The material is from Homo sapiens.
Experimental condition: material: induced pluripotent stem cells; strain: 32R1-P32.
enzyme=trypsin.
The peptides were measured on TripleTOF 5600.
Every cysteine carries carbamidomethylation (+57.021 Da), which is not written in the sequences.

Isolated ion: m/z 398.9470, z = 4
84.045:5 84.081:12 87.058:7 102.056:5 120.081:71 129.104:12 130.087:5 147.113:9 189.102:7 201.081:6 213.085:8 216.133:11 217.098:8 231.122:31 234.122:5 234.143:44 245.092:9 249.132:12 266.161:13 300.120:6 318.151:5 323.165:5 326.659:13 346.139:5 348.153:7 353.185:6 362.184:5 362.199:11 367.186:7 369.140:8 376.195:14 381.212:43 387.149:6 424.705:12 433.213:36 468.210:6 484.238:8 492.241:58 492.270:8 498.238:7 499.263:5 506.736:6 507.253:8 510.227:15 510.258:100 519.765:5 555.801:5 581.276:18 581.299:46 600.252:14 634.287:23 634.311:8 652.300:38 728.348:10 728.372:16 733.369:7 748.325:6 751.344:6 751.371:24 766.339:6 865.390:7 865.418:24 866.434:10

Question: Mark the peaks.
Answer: 84.045 (immonium E-H2O), 84.081 (immonium K-NH3), 102.056 (immonium E), 120.081 (immonium F), 129.104 (y1-H2O), 130.087 (y1-NH3), 147.113 (y1), 213.085 (int PD), 216.133 (y2-H2O), 234.143 (y2), 249.132 (b2-NH3), 266.161 (b2), 300.120 (int PDS), 326.659 (b6^2), 348.153 (int FAE), 367.186 (b7-H2O^2), 376.195 (b7^2), 381.212 (y3), 387.149 (int PDSS), 424.705 (b8-NH3^2), 433.213 (b8^2), 492.241 (y4-H2O), 498.238 (b9-NH3^2), 506.736 (b9^2), 510.258 (y4), 581.299 (y5), 634.287 (b6-H2O), 652.300 (b6), 728.372 (y6), 733.369 (b7-H2O), 751.371 (b7), 865.418 (b8)

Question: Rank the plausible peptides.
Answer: KHPDSSVNFAEFSK
Match confidence: confident

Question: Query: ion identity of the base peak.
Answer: Ion: y4. m/z: 510.258. Corresponds to the last 4 residues (EFSK), charge 1+.

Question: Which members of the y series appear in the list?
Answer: y1, y2, y3, y4, y5 and y6.

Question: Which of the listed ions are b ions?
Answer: b2, b6, b7, b8 and b9.